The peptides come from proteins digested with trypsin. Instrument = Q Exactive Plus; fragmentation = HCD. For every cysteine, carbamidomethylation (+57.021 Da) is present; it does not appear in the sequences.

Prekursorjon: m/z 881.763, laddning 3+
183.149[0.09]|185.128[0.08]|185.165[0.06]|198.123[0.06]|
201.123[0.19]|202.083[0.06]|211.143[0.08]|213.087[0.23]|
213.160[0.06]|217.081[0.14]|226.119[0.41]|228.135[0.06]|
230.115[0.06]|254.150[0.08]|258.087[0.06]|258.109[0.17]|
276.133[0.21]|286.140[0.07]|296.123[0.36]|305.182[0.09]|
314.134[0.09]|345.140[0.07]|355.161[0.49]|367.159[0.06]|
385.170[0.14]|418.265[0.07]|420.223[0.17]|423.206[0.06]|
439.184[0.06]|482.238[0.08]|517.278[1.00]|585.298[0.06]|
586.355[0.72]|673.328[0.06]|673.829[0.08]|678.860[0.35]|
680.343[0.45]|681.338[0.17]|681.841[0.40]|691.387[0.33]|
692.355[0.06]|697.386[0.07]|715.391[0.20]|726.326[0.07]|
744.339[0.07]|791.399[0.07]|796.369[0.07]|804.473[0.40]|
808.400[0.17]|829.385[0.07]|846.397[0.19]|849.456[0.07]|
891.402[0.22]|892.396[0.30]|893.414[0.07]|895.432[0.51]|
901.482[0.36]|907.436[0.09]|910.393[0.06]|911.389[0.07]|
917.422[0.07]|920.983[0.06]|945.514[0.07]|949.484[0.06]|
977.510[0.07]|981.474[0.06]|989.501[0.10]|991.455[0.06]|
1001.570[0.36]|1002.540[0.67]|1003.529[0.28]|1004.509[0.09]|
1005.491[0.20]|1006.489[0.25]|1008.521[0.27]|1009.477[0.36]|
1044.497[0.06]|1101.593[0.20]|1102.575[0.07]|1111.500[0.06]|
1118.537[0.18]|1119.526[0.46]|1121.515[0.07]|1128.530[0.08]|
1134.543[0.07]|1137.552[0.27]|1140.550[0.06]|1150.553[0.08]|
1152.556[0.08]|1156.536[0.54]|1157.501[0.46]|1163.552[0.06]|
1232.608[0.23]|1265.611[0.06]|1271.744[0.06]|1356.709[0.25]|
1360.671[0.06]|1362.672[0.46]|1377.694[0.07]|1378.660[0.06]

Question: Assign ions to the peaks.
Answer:
y3 +CLK: 420.223
y4 +P: 517.278
y5 +Y: 680.343
y6 +Q: 808.400
y7 +S: 895.432
y8 +L: 1008.521
y9 +E: 1137.552
y10 +Q: 1265.611
y11 +P: 1362.672
y11++: 681.841
b2 +FQ: 276.133
b7: 907.436
b8 +V: 1006.489
b10 +SG: 1150.553
b12 +MP: 1378.660
y11-NH3++: 673.328
y16-NH3++: 917.422
int. PQE: 355.161
y11-NH3++ M+1: 673.829

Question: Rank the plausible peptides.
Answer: FQEQFLNVSGMPQELSQYPCLK
Chance of being right: 90%

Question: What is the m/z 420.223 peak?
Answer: The signal at m/z 420.223 is annotated y3: the last 3 residues (CLK), charge 1+.